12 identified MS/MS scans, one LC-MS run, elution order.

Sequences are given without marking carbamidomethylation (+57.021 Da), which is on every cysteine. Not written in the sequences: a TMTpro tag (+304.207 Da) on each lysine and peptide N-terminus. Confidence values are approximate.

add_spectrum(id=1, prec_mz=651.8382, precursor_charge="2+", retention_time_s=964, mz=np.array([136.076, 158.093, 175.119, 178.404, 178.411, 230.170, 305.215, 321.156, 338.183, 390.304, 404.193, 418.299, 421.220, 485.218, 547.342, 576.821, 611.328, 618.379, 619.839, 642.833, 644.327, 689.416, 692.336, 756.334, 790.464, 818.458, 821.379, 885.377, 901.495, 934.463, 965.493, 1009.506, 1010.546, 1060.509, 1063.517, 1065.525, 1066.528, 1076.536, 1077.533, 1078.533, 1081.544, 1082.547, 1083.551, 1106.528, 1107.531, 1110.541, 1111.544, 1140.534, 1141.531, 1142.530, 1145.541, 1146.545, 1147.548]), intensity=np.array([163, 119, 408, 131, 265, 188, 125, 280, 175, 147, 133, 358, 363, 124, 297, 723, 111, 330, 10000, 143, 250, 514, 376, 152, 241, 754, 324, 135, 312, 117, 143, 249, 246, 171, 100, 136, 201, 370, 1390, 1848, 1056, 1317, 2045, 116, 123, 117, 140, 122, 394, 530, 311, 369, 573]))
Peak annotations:
175.119: y1
338.183: y2
485.218: y3
756.334: y6
885.377: y7
418.299: b1
547.342: b2
618.379: b3
689.416: b4
818.458: b5
965.493: b6
158.093: y1-NH3
321.156: y2-NH3
421.220: y3-CH4SO
692.336: y6-CH4SO
821.379: y7-CH4SO
901.495: b6-CH4SO
1110.541: b7-H2O
390.304: a1
790.464: a5
619.839: parent-CH4SO^2+
642.833: parent-H2O^2+
136.076: Y immonium
305.215: cleaved tag
1111.544: b7-H2O M+1
Peptide candidates:
1) LEAAEM[+15.9949]YR [probable, 90%]
Chemical formula: C50[13C]7H92N12[15N]2O18S
Calculated mass: 1301.6610 Da
Explained intensity: 54%
Bond coverage: 7 of 7
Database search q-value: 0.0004
Observed mass: 1301.662 Da
Order not fixed by the main ion series: none

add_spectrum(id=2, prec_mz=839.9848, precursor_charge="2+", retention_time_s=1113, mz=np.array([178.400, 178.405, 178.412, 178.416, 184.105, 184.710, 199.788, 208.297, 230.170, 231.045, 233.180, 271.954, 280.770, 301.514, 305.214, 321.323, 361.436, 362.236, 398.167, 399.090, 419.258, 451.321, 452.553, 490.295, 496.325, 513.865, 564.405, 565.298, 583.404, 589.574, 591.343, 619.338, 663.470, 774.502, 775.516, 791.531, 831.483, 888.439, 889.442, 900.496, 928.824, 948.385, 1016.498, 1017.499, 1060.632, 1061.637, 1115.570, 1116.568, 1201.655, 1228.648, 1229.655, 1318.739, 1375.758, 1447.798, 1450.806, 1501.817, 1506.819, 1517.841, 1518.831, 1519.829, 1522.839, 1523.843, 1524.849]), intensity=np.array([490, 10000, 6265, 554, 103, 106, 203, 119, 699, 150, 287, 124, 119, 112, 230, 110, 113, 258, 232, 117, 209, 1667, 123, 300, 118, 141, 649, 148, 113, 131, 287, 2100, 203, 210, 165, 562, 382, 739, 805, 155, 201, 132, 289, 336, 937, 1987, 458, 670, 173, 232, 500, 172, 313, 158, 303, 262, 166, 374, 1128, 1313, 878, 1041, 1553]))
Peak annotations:
451.321: y1
564.405: y2
663.470: y3
791.531: y4
1060.632: y7
362.236: b1
419.258: b2
490.295: b3
619.338: b4
888.439: b7
1016.498: b8
1115.570: b9
1228.648: b10
774.502: y4-NH3
591.343: a4
398.167: int PGDQ
305.214: cleaved tag
889.442: b7 M+1
1017.499: b8 M+1
Peptide candidates:
1) GGAEPGDQVIK [confident, 99%]
Chemical formula: C61[13C]14H125N15[15N]4O23
Calculated mass: 1677.9547 Da
Explained intensity: 25%
Bond coverage: 8 of 10
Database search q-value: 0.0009
Observed mass: 1677.955 Da
Order not fixed by the main ion series: P5-D7

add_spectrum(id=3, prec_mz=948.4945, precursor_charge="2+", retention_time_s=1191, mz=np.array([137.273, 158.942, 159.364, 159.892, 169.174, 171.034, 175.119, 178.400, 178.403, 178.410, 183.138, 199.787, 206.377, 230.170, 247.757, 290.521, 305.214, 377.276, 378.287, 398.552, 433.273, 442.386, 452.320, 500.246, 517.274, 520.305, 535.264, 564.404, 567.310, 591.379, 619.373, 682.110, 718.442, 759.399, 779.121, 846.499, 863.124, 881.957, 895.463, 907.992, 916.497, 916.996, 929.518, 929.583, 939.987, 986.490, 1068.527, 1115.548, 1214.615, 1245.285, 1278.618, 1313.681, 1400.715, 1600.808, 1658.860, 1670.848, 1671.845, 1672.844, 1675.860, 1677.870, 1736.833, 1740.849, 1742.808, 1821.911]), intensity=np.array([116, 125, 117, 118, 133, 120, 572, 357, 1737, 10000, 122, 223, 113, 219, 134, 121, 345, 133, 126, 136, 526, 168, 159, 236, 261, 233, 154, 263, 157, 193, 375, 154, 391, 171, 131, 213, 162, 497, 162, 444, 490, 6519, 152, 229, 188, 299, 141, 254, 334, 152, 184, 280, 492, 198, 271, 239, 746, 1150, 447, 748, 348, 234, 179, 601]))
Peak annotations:
175.119: y1
517.274: y5
759.399: y7
433.273: b1
520.305: b2
619.373: b3
718.442: b4
846.499: b5
500.246: y5-NH3
986.490: y10-CH4SO
916.497: b6-NH3
591.379: a3
939.987: parent-NH3^2+
305.214: cleaved tag
Peptide candidates:
1) QSVVQSGM[+15.9949]LEAGVDR [probable, 90%]
Chemical formula: C72[13C]7H135N21[15N]2O28S
Calculated mass: 1894.9743 Da
Explained intensity: 13%
Bond coverage: 8 of 14
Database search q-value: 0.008
Observed mass: 1894.974 Da
Order not fixed by the main ion series: S6-M8, L9-E10, A11-D14

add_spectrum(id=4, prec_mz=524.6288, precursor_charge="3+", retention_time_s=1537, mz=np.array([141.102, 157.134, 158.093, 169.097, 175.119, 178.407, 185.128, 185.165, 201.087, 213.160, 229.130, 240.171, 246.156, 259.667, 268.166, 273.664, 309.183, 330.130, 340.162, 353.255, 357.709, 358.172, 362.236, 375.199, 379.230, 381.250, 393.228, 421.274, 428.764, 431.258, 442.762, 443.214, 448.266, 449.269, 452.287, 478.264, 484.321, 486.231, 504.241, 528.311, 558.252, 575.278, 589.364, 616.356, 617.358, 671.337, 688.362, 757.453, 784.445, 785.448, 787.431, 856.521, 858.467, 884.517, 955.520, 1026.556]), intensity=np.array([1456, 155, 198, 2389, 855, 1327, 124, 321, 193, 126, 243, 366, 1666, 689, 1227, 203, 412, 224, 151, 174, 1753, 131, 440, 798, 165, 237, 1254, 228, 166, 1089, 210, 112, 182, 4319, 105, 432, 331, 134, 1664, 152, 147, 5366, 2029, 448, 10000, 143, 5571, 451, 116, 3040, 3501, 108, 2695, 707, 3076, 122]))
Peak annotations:
175.119: y1
246.156: y2
375.199: y3
504.241: y4
575.278: y5
688.362: y6
787.431: y7
858.467: y8
955.520: y9
478.264: y9^2+
1026.556: y10
362.236: b1
449.269: b2
617.358: b4
785.448: b6
884.517: b7
158.093: y1-NH3
229.130: y2-NH3
358.172: y3-NH3
486.231: y4-H2O
558.252: y5-NH3
671.337: y6-NH3
431.258: b2-H2O
528.311: b3-H2O
421.274: a2
589.364: a4
757.453: a6
856.521: a7
141.102: int PA-CO
157.134: int LA-CO
169.097: int PA
185.128: int LA
185.165: int VL-CO
201.087: int AE
213.160: int VL
268.166: int PAV
330.130: int AEE
381.250: int PAVL
443.214: int LAEE
452.287: int PAVLA
Peptide candidates:
1) GSPAPAVLAEEAR [confident, 99%]
Chemical formula: C62[13C]7H115N17[15N]2O22
Calculated mass: 1570.8640 Da
Explained intensity: 88%
Bond coverage: 12 of 12
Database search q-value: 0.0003
Observed mass: 1570.865 Da
Order not fixed by the main ion series: none

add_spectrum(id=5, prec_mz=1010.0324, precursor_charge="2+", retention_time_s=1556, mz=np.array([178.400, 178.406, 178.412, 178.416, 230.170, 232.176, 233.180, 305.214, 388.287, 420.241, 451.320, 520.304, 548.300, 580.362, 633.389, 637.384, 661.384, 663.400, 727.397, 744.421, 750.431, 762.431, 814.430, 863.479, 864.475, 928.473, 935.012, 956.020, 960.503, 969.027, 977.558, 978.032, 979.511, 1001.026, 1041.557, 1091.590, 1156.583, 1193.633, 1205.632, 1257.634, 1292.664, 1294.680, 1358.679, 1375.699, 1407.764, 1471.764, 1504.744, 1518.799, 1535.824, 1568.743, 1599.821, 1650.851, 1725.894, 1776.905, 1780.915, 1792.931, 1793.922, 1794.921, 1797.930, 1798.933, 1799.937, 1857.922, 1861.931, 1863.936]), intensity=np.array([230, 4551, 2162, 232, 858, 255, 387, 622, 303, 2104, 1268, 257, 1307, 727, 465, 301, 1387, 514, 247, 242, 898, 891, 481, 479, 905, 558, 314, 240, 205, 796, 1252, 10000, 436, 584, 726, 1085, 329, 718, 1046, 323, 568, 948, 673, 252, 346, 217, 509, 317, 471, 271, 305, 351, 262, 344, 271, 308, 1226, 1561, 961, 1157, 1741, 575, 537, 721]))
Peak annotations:
451.320: y1
580.362: y2
727.397: y3
814.430: y4
928.473: y5
1041.557: y6
1156.583: y7
1257.634: y8
1358.679: y9
1471.764: y10
1599.821: y11
420.241: b1
548.300: b2
661.384: b3
762.431: b4
863.479: b5
1091.590: b7
1205.632: b8
1292.664: b9
1568.743: b11
663.400: y3-CH4SO
750.431: y4-CH4SO
864.475: y5-CH4SO
977.558: y6-CH4SO
1193.633: y8-CH4SO
1294.680: y9-CH4SO
1407.764: y10-CH4SO
1535.824: y11-CH4SO
744.421: b4-H2O
960.503: b6-H2O
1375.699: b10-CH4SO
1504.744: b11-CH4SO
520.304: a2
633.389: a3
978.032: parent-CH4SO^2+
1001.026: parent-H2O^2+
305.214: cleaved tag
Peptide candidates:
1) DQLTTDLNSM[+15.9949]EK [confident, 99%]
Chemical formula: C72[13C]14H145N17[15N]4O31S
Calculated mass: 2018.0487 Da
Explained intensity: 62%
Bond coverage: 11 of 11
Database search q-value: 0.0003
Observed mass: 2018.050 Da
Order not fixed by the main ion series: none

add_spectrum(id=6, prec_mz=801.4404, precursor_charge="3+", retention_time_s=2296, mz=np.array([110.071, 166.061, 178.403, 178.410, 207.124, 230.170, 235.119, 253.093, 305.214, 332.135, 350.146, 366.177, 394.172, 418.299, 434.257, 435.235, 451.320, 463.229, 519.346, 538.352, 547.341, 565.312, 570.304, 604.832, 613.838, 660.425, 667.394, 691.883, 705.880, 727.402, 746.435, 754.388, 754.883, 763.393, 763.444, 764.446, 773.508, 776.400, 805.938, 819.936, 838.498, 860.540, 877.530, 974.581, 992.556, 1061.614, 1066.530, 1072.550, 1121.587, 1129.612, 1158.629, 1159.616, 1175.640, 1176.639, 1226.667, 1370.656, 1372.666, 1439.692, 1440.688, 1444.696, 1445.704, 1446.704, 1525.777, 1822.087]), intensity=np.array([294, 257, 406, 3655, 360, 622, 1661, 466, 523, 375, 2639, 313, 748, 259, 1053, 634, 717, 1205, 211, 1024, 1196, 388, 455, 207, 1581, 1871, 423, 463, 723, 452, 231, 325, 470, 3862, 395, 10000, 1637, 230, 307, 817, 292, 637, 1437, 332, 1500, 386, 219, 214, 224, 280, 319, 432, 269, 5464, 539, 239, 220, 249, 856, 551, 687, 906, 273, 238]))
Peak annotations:
451.320: y1
538.352: y2
667.394: y3
764.446: y4
877.530: y5
992.556: y6
1129.612: y7
565.312: y7^2+
1226.667: y8
613.838: y8^2+
434.257: b1
547.341: b2
660.425: b3
773.508: b4
860.540: b5
974.581: b6
1061.614: b7
1176.639: b8
705.880: b10^2+
1525.777: b11
763.393: b11^2+
819.936: b12^2+
746.435: y4-H2O
604.832: y8-H2O^2+
1158.629: b8-H2O
1159.616: b8-NH3
754.388: b11-H2O^2+
754.883: b11-NH3^2+
519.346: a2
207.124: int PH-CO
235.119: int PH
253.093: int HD
350.146: int DPH
366.177: int HDI
463.229: int PHDI
110.071: H immonium
305.214: cleaved tag
Peptide candidates:
1) EILLSNSDPHDIPESK [confident, 99%]
Chemical formula: C93[13C]14H174N22[15N]4O35
Calculated mass: 2401.2986 Da
Explained intensity: 76%
Bond coverage: 15 of 15
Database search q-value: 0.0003
Observed mass: 2401.299 Da
Order not fixed by the main ion series: none

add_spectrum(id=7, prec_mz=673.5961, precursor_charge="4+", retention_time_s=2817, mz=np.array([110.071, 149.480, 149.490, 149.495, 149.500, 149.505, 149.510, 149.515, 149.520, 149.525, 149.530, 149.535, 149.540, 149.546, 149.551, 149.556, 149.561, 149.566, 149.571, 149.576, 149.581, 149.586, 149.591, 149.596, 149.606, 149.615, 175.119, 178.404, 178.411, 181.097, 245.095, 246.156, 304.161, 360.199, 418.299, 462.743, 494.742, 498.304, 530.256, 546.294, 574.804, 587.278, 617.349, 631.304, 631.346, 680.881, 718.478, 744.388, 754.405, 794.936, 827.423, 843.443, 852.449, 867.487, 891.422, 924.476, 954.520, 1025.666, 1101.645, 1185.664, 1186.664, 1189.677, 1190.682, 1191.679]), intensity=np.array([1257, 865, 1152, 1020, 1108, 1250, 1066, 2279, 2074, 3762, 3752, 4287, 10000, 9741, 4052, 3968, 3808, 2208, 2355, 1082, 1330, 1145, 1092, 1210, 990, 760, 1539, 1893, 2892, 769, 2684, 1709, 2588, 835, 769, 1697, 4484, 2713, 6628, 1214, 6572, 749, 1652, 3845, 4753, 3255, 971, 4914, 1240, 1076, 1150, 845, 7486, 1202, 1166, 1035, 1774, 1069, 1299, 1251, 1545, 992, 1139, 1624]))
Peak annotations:
175.119: y1
304.161: y2
530.256: y4
631.304: y5
744.388: y6
891.422: y7
494.742: y8^2+
754.405: b4
867.487: b5
954.520: b6
546.294: b7^2+
574.804: b8^2+
631.346: b9^2+
680.881: b10^2+
794.936: b12^2+
852.449: b13^2+
827.423: y7-CH4SO
924.476: y8-CH4SO
462.743: y8-CH4SO^2+
843.443: b13-H2O^2+
110.071: H immonium
Peptide candidates:
1) QYGTISHGIVEVDPM[+15.9949]LTPEER [confident, 99%]
Chemical formula: C111[13C]7H188N28[15N]2O39S
Calculated mass: 2690.3546 Da
Explained intensity: 39%
Bond coverage: 15 of 20
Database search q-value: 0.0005
Observed mass: 2690.355 Da
Order not fixed by the main ion series: Q1-T4, E11-V12, P18-E19

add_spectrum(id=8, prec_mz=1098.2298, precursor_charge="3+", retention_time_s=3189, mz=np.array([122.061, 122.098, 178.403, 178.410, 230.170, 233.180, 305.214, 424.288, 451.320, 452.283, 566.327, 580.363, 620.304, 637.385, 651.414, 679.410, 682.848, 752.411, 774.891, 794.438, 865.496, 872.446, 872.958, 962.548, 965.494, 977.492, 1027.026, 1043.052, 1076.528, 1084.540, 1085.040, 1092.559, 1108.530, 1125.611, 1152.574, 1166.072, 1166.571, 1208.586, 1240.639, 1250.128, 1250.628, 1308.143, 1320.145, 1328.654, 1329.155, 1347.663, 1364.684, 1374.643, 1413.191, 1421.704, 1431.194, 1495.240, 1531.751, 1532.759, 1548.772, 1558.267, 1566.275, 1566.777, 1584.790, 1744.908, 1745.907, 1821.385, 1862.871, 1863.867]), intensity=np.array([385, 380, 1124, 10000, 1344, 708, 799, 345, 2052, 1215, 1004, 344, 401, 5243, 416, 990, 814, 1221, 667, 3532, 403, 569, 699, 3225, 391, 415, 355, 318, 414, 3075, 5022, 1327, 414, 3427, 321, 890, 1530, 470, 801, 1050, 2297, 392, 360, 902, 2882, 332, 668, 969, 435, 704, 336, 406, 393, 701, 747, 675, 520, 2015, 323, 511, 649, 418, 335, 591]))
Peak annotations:
451.320: y1
580.363: y2
637.385: y3
752.411: y4
865.496: y5
962.548: y6
1125.611: y7
1240.639: y8
1744.908: y13
872.958: y13^2+
1043.052: y16^2+
1250.128: y20^2+
452.283: b1
566.327: b2
679.410: b3
794.438: b4
965.494: b6
1208.586: b8
1364.684: b9
682.848: b9^2+
1548.772: b11
774.891: b11^2+
977.492: b15^2+
1027.026: b16^2+
1084.540: b17^2+
1166.072: b18^2+
1328.654: b21^2+
1347.663: b9-NH3
1531.751: b11-NH3
1320.145: b21-NH3^2+
424.288: a1
651.414: a3
1092.559: parent-NH3^3+
620.304: int PPPNVD
305.214: cleaved tag
1085.040: b17^2+ M+1
1166.571: b18^2+ M+1
1250.628: y20^2+ M+1
1532.759: b11-NH3 M+1
1745.907: y13 M+1
Peptide candidates:
1) FNIDGNNERPSPPPNVDYPLDGEK [confident, 99%]
Chemical formula: C133[13C]14H224N34[15N]4O47
Calculated mass: 3291.6657 Da
Explained intensity: 65%
Bond coverage: 17 of 23
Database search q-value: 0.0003
Observed mass: 3291.668 Da
Order not fixed by the main ion series: G5-N6, N7-E8, P10-S11, P12-N15

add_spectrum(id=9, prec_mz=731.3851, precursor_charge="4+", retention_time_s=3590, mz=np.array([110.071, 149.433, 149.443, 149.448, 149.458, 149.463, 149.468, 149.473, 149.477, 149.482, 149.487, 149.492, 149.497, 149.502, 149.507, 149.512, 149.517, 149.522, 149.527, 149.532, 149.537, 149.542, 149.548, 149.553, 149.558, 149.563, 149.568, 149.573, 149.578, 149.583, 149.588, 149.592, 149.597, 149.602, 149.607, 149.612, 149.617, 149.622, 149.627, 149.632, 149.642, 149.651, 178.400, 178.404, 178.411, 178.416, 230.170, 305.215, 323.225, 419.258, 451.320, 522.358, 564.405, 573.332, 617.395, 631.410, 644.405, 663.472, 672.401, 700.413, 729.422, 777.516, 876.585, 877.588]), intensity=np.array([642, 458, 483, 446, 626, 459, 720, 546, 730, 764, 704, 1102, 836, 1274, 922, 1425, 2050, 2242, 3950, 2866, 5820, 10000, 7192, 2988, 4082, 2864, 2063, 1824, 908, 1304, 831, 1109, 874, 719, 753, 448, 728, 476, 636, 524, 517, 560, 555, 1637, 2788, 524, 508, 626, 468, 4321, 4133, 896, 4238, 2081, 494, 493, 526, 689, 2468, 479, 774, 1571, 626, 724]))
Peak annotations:
451.320: y1
564.405: y2
663.472: y3
777.516: y4
876.585: y5
419.258: b1
573.332: b3
672.401: b4
729.422: b5
644.405: a4
305.215: cleaved tag
Peptide candidates:
1) NPGVGNGDDEAAELM[+15.9949]QQVNVLK [probable, 90%]
Chemical formula: C111[13C]14H206N30[15N]4O43S
Calculated mass: 2921.5050 Da
Explained intensity: 22%
Bond coverage: 9 of 21
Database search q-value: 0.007
Observed mass: 2921.511 Da
Order not fixed by the main ion series: P2-G3, N6-Q17

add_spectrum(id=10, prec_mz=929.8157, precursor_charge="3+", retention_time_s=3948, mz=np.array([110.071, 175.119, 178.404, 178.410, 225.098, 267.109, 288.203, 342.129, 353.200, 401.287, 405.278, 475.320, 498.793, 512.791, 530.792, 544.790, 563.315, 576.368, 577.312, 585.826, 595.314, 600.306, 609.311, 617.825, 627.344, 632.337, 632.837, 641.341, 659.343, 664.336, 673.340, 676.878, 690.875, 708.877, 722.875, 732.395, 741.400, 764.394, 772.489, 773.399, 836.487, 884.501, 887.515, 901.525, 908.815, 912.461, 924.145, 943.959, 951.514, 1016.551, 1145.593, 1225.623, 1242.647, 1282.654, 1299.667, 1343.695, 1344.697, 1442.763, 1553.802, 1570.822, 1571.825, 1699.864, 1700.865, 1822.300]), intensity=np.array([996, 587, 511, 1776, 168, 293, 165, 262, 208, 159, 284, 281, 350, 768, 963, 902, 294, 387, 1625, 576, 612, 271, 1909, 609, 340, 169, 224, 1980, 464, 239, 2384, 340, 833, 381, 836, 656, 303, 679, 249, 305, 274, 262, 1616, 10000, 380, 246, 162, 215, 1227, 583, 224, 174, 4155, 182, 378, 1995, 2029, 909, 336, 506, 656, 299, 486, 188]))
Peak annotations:
175.119: y1
288.203: y2
401.287: y3
901.525: y8
1016.551: y9
1145.593: y10
1242.647: y11
1343.695: y12
1442.763: y13
1570.822: y14
1699.864: y15
475.320: b2
576.368: b3
836.487: b5
951.514: b6
544.790: b7^2+
609.311: b8^2+
673.340: b9^2+
722.875: b10^2+
773.399: b11^2+
943.959: b14^2+
884.501: y8-NH3
1225.623: y11-NH3
1553.802: y14-NH3
772.489: b5-CH4SO
887.515: b6-CH4SO
600.306: b8-H2O^2+
664.336: b9-H2O^2+
764.394: b11-H2O^2+
924.145: parent-NH3^3+
267.109: int HE
342.129: int PED
110.071: H immonium
1344.697: y12 M+1
1571.825: y14 M+1
1700.865: y15 M+1
Peptide candidates:
1) GLTM[+15.9949]LDHEQVTPEDPGAQFLIR [confident, 99%]
Chemical formula: C116[13C]7H196N30[15N]2O39S
Calculated mass: 2786.4234 Da
Explained intensity: 70%
Bond coverage: 15 of 21
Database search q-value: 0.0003
Observed mass: 2786.425 Da
Order not fixed by the main ion series: G1-L2, M4-L5, P15-F19

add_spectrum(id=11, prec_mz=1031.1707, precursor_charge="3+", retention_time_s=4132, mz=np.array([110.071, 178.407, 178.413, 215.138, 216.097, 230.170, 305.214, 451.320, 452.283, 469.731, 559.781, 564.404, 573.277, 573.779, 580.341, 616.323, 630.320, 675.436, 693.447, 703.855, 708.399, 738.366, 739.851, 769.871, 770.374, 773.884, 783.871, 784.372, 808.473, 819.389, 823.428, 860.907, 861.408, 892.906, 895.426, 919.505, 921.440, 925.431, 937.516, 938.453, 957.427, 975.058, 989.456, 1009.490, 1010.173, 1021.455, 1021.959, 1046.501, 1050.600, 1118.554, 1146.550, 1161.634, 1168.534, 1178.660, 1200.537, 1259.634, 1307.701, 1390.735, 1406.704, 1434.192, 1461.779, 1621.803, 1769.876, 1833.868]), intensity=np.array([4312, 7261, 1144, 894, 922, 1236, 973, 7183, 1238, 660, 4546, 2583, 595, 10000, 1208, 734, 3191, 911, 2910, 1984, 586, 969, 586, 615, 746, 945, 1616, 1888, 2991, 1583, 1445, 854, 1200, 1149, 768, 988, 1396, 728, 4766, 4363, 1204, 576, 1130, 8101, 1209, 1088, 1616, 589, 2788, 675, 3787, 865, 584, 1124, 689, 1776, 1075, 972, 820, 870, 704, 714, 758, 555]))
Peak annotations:
451.320: y1
564.404: y2
693.447: y3
808.473: y4
937.516: y5
1050.600: y6
1178.660: y7
1307.701: y8
452.283: b1
580.341: b2
708.399: b3
823.428: b4
938.453: b5
1009.490: b6
1146.550: b7
573.779: b7^2+
1259.634: b8
630.320: b8^2+
1406.704: b9
703.855: b9^2+
783.871: b10^2+
819.389: b11^2+
892.906: b12^2+
957.427: b13^2+
1021.455: b14^2+
675.436: y3-H2O
919.505: y5-H2O
1161.634: y7-NH3
1390.735: y9-CH4SO
1461.779: y10-CH4SO
1621.803: y11-CH4SO
1118.554: a7
110.071: H immonium
305.214: cleaved tag
784.372: b10^2+ M+1
1021.959: b14^2+ M+1
Peptide candidates:
1) FQQDDAHIFCAM[+15.9949]EQIEDEIK [confident, 99%]
Chemical formula: C122[13C]14H209N29[15N]4O44S2
Calculated mass: 3090.4924 Da
Explained intensity: 72%
Bond coverage: 19 of 19
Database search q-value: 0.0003
Observed mass: 3090.490 Da
Order not fixed by the main ion series: none

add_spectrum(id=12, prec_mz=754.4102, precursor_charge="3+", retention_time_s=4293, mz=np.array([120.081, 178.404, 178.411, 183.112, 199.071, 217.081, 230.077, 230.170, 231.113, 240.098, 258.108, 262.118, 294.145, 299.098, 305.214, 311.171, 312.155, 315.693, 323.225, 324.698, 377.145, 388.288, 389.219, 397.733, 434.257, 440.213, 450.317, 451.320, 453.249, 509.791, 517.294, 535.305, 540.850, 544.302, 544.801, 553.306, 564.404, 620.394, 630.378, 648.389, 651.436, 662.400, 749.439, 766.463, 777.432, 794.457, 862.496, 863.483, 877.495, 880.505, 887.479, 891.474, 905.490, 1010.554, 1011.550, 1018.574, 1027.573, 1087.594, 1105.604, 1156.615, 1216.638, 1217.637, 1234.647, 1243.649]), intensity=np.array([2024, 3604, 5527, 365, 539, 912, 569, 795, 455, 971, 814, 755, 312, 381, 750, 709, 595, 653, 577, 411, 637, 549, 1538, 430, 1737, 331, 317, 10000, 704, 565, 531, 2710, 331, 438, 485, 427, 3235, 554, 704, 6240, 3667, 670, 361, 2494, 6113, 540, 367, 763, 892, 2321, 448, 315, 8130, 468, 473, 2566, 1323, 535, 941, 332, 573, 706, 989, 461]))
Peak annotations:
451.320: y1
564.404: y2
651.436: y3
766.463: y4
880.505: y5
1027.573: y6
1156.615: y7
1243.649: y8
434.257: b1
535.305: b2
648.389: b3
777.432: b4
905.490: b5
1018.574: b6
1105.604: b7
1234.647: b8
749.439: y4-NH3
862.496: y5-H2O
863.483: y5-NH3
1010.554: y6-NH3
517.294: b2-H2O
630.378: b3-H2O
887.479: b5-H2O
1087.594: b7-H2O
1216.638: b8-H2O
620.394: a3
877.495: a5
199.071: int SE-H2O
217.081: int SE
230.077: int ND
240.098: int EQ-H2O
258.108: int EQ
262.118: int FN
377.145: int FND
120.081: F immonium
305.214: cleaved tag
1011.550: y6-NH3 M+1
1217.637: b8-H2O M+1
Peptide candidates:
1) ETLEQLSEFNDSLK [confident, 99%]
Chemical formula: C87[13C]14H163N19[15N]4O34
Calculated mass: 2260.2084 Da
Explained intensity: 76%
Bond coverage: 13 of 13
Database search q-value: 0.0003
Observed mass: 2260.209 Da
Order not fixed by the main ion series: none

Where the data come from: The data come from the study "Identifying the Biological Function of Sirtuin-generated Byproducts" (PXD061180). Biological source: Homo sapiens. Sample conditions: strain: HCT116; material: cell lysate; extract: soluble fraction after 48-58 °C heat gradient; multiplexed treatments: water control, O-acetyl-ADP-ribose, ADP-ribose, nicotinamide, NAD, AMP (1 mM each). The proteins underwent trypsin digestion. Instrument: Orbitrap Fusion Lumos; fragmentation: HCD.